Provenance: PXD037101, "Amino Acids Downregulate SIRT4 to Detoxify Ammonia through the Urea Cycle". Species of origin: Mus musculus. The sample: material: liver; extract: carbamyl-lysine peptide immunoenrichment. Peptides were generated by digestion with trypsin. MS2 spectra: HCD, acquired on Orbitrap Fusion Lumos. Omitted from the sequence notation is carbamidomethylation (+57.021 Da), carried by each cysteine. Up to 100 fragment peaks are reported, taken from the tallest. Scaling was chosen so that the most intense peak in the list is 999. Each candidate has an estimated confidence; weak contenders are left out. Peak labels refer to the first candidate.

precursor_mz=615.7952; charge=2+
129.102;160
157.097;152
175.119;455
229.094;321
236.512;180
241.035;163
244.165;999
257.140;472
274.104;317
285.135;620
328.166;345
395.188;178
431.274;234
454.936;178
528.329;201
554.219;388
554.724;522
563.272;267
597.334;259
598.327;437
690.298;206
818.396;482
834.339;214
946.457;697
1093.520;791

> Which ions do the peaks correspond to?
175.119,y(1)
257.140,a(2)
285.135,b(2)
395.188,b(3)-H2O
690.298,y(5)
818.396,y(6)
946.457,y(7)
1093.520,y(8)

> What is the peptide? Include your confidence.
HFQKEEQER - 99%

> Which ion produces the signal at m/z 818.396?
m/z 818.396 is labelled y(6), which refers to the last 6 residues (KEEQER), charge 1+.